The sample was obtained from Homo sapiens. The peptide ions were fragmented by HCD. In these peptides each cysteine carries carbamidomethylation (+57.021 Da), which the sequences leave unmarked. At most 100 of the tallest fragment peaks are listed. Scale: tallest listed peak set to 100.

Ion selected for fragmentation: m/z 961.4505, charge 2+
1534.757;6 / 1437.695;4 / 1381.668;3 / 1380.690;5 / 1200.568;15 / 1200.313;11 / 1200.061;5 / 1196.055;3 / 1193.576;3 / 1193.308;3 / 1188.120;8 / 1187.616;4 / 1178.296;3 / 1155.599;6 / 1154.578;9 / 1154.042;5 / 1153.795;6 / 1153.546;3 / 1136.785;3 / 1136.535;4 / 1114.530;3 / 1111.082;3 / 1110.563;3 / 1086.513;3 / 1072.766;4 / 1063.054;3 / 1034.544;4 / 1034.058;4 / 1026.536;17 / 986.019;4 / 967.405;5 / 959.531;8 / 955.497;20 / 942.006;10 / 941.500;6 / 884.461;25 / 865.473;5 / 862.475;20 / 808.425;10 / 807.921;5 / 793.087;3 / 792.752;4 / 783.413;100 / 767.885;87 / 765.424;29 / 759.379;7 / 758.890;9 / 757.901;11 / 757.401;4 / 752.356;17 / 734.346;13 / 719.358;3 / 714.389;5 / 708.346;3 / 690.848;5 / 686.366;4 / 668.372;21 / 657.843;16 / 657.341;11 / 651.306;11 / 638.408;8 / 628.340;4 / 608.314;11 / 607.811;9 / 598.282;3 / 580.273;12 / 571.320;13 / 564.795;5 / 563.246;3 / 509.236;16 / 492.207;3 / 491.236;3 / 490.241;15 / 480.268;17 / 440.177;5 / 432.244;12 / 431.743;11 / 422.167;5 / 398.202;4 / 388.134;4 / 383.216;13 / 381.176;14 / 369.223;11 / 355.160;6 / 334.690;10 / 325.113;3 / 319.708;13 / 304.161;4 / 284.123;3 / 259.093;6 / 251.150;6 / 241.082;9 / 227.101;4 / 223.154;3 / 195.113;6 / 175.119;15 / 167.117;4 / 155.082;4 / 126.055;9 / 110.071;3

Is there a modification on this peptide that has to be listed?
Yes, it bears acetylation on the N-terminus.

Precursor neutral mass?
The m/z less the proton mass (1.00728), all multiplied by 2, is 1920.886 Da.

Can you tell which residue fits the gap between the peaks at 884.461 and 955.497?
The spacing of 71.036 matches alanine (A), whose residue mass is 71.037.

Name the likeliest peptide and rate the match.
[+42.0106]-SEEPGPEQAATPPVWER
Est. probability: 99%

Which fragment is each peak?
175.12 (y1); 241.08 (b2-H2O); 259.09 (b2); 284.12 (internal EPG); 304.16 (y2); 355.16 (internal PEQ); 381.18 (internal EPGP); 388.13 (b3); 490.24 (y3); 509.24 (internal PGPEQ); 580.27 (internal PGPEQA); 598.28 (internal PEQAAT); 686.37 (y5); 690.85 (y12²⁺); 719.36 (y13²⁺); 759.38 (y14-NH3²⁺); 767.89 (y14²⁺); 783.41 (y6); 884.46 (y7); 955.50 (y8); 967.41 (b9); 1026.54 (y9); 1380.69 (y12); 1534.76 (y14)

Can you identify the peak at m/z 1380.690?
You are looking at y12 at m/z 1380.690, which corresponds to the last 12 residues (PEQAATPPVWER), charge 1+.